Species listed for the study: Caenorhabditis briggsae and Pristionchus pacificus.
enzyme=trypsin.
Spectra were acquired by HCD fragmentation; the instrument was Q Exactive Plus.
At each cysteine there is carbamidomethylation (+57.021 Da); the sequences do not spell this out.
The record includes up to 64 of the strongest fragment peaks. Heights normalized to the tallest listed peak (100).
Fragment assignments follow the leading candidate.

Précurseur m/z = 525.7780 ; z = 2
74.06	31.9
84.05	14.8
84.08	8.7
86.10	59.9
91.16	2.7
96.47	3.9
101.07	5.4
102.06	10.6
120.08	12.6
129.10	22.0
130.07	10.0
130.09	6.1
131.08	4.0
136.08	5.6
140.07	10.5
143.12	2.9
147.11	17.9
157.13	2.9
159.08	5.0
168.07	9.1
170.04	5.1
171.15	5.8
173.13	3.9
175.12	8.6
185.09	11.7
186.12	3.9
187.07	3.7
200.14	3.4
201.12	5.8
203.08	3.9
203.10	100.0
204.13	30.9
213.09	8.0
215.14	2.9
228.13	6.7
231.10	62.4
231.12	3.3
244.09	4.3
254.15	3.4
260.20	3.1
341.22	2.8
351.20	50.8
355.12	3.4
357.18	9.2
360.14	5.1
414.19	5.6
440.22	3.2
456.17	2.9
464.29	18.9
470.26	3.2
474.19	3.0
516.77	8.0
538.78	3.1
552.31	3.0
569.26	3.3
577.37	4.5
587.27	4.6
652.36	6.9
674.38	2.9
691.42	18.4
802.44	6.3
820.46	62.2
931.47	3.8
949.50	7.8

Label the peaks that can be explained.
[(147.11, "y1 +K"), (204.13, "y2 +G"), (351.20, "y3 +F"), (464.29, "y4 +I"), (577.37, "y5 +L"), (691.42, "y6 +N"), (820.46, "y7 +E"), (949.50, "y8 +E"), (231.10, "b2 +TE"), (360.14, "b3 +E"), (474.19, "b4 +N"), (587.27, "b5 +L"), (129.10, "y1-H2O"), (130.09, "y1-NH3"), (186.12, "y2-H2O"), (674.38, "y6-NH3"), (802.44, "y7-H2O"), (213.09, "b2-H2O"), (456.17, "b4-H2O"), (569.26, "b5-H2O"), (74.06, "a1"), (203.10, "a2"), (516.77, "p-H2O²⁺"), (200.14, "internal-NL-CO"), (228.13, "internal-NL"), (244.09, "internal-EN"), (341.22, "internal-NLI"), (357.18, "internal-ENL"), (470.26, "internal-ENLI"), (84.05, "E-H2O immonium"), (84.08, "K-NH3 immonium"), (86.10, "L/I immonium"), (102.06, "E immonium"), (120.08, "F immonium")]

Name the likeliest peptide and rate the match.
1) TEENLIFGK (99%)

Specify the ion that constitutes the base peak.
What appears at m/z 203.10 is a2, namely the first 2 residues (TE), charge 1+, minus CO.

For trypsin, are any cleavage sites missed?
There are none.